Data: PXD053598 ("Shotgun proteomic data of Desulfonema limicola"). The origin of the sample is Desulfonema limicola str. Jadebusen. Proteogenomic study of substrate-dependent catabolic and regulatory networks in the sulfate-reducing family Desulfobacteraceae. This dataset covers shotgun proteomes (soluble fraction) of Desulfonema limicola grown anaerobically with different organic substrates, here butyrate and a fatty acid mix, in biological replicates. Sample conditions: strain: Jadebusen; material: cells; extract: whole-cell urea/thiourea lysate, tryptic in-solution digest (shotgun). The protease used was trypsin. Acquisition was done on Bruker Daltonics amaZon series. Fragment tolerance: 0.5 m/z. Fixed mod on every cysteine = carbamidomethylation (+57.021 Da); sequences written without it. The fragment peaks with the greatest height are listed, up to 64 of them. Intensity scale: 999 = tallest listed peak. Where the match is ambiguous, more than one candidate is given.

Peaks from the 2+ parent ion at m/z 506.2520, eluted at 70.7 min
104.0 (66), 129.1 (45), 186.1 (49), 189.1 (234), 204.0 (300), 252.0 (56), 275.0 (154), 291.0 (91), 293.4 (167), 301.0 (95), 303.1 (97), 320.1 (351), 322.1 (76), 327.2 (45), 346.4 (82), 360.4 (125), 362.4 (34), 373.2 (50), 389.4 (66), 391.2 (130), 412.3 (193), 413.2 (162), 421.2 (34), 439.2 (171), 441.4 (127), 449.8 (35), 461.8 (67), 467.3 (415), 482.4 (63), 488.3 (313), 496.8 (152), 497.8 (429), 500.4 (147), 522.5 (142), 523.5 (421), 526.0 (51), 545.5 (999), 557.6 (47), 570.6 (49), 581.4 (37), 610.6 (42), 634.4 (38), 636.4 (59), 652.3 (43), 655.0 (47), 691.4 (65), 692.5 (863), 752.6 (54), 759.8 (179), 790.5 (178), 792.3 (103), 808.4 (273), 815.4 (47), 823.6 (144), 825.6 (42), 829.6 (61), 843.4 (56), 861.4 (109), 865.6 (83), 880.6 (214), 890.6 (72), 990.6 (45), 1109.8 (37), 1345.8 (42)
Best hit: MGMFGGAGVGK
Probability correct: 99%
Mods: none
Formula: C43H70N12O12S2
Matched intensity: 56%
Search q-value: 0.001
Annotated peaks:
| m/z | ion |
|---|---|
| 204.0 | y2 |
| 303.1 | y3 |
| 360.4 | y4 |
| 488.3 | y6 |
| 545.5 | y7 |
| 692.5 | y8 |
| 823.6 | y9 |
| 412.3 | y9^2 |
| 880.6 | y10 |
| 189.1 | b2 |
| 320.1 | b3 |
| 467.3 | b4 |
| 581.4 | b6 |
| 652.3 | b7 |
| 808.4 | b9 |
| 865.6 | b10 |
| 129.1 | y1-H2O |
| 186.1 | y2-H2O |
| 634.4 | b7-H2O |
| 691.4 | b8-H2O |
| 790.5 | b9-H2O |
| 439.2 | a4 |